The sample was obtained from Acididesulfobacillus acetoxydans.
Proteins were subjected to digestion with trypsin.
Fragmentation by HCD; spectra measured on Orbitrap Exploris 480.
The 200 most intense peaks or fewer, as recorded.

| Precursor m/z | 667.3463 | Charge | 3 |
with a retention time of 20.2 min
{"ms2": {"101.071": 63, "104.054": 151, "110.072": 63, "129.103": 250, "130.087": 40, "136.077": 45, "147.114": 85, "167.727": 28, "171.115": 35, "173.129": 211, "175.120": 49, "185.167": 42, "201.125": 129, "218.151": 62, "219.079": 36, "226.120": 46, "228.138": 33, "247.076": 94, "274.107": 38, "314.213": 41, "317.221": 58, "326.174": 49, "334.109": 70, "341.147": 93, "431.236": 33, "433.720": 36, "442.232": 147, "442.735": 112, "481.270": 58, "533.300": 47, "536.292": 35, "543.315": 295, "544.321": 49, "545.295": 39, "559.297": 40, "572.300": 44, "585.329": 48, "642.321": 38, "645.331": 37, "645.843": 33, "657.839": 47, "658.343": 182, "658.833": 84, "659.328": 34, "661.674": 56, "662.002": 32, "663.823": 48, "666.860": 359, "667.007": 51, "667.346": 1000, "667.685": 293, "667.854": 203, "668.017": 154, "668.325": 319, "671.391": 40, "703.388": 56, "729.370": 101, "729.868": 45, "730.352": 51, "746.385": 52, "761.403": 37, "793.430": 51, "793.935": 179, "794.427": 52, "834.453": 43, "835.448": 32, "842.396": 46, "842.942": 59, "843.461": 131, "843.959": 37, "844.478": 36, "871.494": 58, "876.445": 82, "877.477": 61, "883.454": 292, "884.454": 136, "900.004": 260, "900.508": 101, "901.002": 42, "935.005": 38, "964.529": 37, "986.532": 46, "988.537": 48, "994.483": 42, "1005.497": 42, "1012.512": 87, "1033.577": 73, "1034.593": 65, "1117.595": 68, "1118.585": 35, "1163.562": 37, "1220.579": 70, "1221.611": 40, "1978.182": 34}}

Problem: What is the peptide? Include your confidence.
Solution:
#1 MDSIKKWVEPQDPEVAK - 99%

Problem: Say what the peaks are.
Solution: 667.346 parent+++, 543.315 y5+, 667.685 parent+++ isotope, 883.454 y8+, 129.103 y1-H2O+, 658.343 y6+, 668.017 parent+++ 2nd isotope, 104.054 Imm-M, 442.232 y8++, 884.454 y8+ isotope, 201.125 y2-NH3+, 442.735 y8++ isotope, 729.370 b12++, 247.076 b2+, 341.147 internal PQD, 1012.512 y9+, 147.114 y1+, 334.109 b3+, 1117.595 b9+, 101.071 Imm-Q, 218.151 y2+, 877.477 y15++, 317.221 y3+, 703.388 b6+, 661.674 parent-NH3+++, 544.321 y5+ isotope, 326.174 internal VEP, 988.537 b8+, 585.329 y15+++, 842.396 b14++, 226.120 internal PQ, 729.868 b12++ isotope, 994.483 y9-H2O+, 559.297 b9++, 130.087 y1-NH3+, 935.005 y16++, 219.079 a2+, 433.720 y8-NH3++, 171.115 internal VA